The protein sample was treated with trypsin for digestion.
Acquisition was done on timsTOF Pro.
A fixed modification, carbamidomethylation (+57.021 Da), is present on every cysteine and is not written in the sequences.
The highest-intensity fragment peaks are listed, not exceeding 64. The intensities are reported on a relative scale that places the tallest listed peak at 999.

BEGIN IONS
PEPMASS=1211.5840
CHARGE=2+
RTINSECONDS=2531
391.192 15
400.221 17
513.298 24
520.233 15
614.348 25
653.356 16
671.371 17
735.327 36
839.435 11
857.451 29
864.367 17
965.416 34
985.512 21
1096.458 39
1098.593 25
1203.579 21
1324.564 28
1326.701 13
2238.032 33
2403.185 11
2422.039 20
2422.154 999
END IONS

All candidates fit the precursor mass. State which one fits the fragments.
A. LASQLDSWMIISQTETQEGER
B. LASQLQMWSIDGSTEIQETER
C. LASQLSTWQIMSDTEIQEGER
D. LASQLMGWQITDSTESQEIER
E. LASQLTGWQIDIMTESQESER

LASQLTGWQIDIMTESQESER, listed as E. b and y ions matched in the spectrum: 3 for A, 3 for B, 3 for C, 3 for D and 16 for E.

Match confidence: 99%
Fragment matches: 391.192 = y3, 520.233 = y4, 735.327 = y6, 864.367 = y7, 965.416 = y8, 1096.458 = y9, 1324.564 = y11, 2238.032 = y19, 400.221 = b4, 513.298 = b5, 614.348 = b6, 671.371 = b7, 857.451 = b8, 985.512 = b9, 1098.593 = b10, 1326.701 = b12, 653.356 = b7-H2O, 839.435 = b8-H2O, 2422.154 = precursor